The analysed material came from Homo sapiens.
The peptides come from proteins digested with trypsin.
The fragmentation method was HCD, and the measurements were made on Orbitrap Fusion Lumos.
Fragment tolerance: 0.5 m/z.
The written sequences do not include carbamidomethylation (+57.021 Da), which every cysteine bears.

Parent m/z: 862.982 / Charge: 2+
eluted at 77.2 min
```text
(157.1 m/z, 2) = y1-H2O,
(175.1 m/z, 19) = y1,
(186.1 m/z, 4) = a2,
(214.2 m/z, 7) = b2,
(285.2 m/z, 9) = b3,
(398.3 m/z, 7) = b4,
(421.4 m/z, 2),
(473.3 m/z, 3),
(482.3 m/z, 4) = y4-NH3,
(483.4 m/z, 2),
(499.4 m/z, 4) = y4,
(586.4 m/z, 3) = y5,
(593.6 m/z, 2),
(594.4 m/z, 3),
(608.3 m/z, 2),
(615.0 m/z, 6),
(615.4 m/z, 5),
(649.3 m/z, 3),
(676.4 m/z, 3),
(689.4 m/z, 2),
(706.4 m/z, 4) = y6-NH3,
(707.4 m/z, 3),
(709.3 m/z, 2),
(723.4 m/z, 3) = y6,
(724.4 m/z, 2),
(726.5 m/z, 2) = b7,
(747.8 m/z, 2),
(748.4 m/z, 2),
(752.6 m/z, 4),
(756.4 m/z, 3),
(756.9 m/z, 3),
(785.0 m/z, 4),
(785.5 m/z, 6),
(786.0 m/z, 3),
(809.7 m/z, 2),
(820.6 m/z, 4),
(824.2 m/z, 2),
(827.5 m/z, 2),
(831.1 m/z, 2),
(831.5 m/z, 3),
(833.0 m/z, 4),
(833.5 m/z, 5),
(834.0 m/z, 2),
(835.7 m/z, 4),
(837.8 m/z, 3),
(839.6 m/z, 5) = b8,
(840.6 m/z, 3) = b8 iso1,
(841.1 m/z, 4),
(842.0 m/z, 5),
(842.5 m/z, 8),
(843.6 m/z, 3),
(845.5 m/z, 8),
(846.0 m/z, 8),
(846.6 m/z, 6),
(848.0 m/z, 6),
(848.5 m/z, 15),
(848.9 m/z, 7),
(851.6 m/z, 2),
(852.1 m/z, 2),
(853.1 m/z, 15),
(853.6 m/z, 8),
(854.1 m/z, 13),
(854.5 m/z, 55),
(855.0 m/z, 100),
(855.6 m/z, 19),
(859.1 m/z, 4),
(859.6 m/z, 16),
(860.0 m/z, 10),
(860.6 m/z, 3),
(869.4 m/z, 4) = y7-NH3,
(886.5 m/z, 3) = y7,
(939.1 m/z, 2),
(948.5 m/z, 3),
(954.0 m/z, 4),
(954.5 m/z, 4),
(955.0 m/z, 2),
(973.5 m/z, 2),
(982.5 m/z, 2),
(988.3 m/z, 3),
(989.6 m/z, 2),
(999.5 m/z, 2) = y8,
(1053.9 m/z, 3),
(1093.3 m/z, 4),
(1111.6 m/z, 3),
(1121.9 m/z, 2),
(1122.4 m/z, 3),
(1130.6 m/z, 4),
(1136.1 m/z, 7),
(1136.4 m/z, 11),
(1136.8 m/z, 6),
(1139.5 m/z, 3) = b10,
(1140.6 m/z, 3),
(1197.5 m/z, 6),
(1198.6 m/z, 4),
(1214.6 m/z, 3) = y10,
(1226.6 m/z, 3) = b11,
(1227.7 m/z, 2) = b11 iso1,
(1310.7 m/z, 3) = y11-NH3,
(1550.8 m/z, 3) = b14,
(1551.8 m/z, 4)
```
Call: NVALLSQLYHSPARR (99%)
Monoisotopic mass: 1723.9482 Da; Source protein: ELAV-like protein 1 (ELAVL1, Q15717); Protein positions: 192-206; Neutral mass: 1723.949 Da; Order not fixed by the main ion series: N1-V2, S6-Q7, P12-R14